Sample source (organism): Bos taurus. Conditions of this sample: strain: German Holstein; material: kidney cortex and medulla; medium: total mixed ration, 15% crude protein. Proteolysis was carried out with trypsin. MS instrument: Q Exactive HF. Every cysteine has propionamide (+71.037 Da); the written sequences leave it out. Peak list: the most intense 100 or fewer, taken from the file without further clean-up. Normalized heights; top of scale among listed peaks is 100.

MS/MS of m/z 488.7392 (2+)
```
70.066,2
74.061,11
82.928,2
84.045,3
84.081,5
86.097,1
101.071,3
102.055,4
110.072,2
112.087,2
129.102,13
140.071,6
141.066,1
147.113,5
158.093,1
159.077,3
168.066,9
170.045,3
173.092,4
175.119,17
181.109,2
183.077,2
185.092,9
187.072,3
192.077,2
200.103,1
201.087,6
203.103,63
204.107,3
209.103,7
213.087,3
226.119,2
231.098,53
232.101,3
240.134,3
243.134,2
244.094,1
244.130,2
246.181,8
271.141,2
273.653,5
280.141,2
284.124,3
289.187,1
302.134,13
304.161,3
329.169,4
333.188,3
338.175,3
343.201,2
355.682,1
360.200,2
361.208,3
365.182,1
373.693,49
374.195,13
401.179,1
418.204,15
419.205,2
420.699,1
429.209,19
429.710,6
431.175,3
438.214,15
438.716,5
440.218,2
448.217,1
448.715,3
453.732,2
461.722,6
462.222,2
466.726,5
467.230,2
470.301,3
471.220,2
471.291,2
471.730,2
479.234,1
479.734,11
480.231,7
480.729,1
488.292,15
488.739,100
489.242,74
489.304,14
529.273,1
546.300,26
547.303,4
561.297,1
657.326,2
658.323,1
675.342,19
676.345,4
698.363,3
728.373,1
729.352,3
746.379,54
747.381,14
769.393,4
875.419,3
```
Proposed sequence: TEAEKNER, probability 99%
Chemical formula: C38H65N13O17; Calculated mass: 975.4621 Da; Intensity explained: 78%; Cleavages seen: 7 of 7; Observed mass: 975.464 Da; Residues whose order the peaks leave open: none
Fragment matches:
y1 +R 175.12
y2 +E 304.16
y3 +N 418.20
y4 +K 546.30
y4(2+) 273.65
y5 +E 675.34
y5(2+) 338.18
y6 +A 746.38
y6(2+) 373.69
y7 +E 875.42
y7(2+) 438.21
b2 +TE 231.10
b3 +A 302.13
b4 +E 431.18
b5(2+) +K 280.14
y1-NH3 158.09
y3-NH3 401.18
y4-NH3 529.27
y5-H2O 657.33
y5-H2O(2+) 329.17
y6-H2O 728.37
y6-NH3 729.35
y6-NH3(2+) 365.18
y7-H2O(2+) 429.21
b2-H2O 213.09
b3-H2O 284.12
a1 74.06
a2 203.10
precursor-H2O(2+) 479.73
precursor(2+) 488.74
int EA-CO 173.09
int EA-H2O 183.08
int EA 201.09
int NE 244.09
imm. E-H2O 84.05
imm. K-NH3 84.08
imm. E 102.06
imm. R-NH3 112.09
a2 isotope 204.11
b2 isotope 232.10
y6(2+) isotope 374.20
y3 isotope 419.21
y7-H2O(2+) isotope 429.71
y7(2+) isotope 438.72
precursor(2+) isotope 489.24
y4 isotope 547.30
y5 isotope 676.35
y6 isotope 747.38